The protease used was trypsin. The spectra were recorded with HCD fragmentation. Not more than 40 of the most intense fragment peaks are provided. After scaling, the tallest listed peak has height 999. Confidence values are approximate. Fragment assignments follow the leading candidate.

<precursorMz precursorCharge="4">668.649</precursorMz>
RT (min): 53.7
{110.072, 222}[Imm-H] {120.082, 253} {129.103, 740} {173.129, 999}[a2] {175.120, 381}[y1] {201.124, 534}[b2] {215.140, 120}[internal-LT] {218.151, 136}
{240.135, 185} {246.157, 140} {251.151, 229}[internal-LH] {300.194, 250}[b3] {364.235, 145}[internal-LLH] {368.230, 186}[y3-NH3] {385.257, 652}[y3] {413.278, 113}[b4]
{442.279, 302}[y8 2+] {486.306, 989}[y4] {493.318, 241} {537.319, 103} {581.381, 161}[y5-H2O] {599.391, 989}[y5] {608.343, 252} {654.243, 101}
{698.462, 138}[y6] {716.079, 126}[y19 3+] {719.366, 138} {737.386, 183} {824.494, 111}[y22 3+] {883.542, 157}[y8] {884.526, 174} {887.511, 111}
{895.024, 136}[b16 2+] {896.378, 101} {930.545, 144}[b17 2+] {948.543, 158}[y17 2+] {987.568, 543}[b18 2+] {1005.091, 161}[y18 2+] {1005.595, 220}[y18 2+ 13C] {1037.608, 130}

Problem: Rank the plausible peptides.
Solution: {"SLVLLHLEKNAIRSVDANVLTPIR": "high"}